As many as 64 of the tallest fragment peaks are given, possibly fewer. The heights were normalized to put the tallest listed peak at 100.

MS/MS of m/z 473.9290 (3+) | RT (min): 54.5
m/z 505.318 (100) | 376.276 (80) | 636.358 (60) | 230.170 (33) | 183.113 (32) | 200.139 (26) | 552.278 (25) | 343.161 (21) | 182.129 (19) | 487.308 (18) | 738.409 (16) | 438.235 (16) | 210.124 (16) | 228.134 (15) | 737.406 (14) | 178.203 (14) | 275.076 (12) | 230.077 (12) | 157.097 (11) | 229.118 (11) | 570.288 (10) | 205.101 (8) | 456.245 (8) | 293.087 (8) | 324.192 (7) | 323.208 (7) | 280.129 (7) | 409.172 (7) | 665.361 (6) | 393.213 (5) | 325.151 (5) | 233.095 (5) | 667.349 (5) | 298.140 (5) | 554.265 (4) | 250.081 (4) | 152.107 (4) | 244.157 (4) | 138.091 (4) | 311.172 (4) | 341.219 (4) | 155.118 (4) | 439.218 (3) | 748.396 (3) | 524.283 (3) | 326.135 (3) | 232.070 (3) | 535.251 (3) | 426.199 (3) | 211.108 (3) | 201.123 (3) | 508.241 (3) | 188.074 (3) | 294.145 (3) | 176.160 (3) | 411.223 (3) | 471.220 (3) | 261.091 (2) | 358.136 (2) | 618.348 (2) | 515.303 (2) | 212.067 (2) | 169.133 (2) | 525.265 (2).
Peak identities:
376.276 y1 +K[TMT6plex]
505.318 y2 +E
636.358 y3 +M
737.406 y4 +T
228.134 b2 +QV
341.219 b3 +L
456.245 b4 +D
570.288 b5 +N
487.308 y2-H2O
244.157 y2-H2O^2
618.348 y3-H2O
210.124 b2-H2O
211.108 b2-NH3
323.208 b3-H2O
324.192 b3-NH3
438.235 b4-H2O
439.218 b4-NH3
552.278 b5-H2O
665.361 b6-H2O
200.139 a2
201.123 internal-LD-CO
205.101 internal-TM-CO
229.118 internal-LD
230.077 internal-DN
233.095 internal-TM
261.091 internal-ME
343.161 internal-LDN
230.170 intact tag
What it could be: {"QVLDNLTMEK[TMT6plex]": 0.99}
Modifications: a TMT 6/10/11-plex tag on K10
Chemical formula: C58[13C]4H107N14[15N]O20S
Mass error: +0.7 ppm
Cleavages seen: 8 of 9
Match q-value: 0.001
Observed mass: 1418.765 Da

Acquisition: The sample material stems from Mus musculus. The sample: run type: fraction series; material: liver; genotype: Hlcs floxed; time: 24 h fasted; tmt mix: eGFP-injected control and iCre-injected Hlcs liver knockout; fraction: 17. The peptides result from digestion with trypsin. These are HCD spectra acquired on Orbitrap Fusion Lumos.